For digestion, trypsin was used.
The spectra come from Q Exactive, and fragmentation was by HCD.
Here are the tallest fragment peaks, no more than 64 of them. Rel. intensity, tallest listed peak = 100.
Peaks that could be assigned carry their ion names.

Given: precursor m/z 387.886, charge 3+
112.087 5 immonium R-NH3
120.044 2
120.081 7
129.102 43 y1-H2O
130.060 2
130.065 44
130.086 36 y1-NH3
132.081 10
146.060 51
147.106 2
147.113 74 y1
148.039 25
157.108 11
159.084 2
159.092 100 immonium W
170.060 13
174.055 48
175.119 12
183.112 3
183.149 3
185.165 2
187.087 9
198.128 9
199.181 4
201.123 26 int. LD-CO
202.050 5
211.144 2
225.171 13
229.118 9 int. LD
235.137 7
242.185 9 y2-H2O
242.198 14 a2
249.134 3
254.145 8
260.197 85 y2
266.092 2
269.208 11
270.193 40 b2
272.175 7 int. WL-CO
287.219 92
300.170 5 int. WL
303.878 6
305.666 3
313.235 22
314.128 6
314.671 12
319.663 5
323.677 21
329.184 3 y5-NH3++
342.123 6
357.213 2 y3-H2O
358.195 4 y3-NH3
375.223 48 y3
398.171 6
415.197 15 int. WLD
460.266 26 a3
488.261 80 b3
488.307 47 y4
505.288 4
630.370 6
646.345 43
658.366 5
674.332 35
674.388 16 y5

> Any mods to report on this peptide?
Yes. Modification list: dioxidation on W3.

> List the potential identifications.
{"RLW(diox)WLDLK": "90%"}

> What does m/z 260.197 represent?
The ion observed at m/z 260.197 is y2. It represents the last 2 residues (LK), charge 1+.

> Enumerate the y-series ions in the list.
y1, y2, y3, y4 and y5.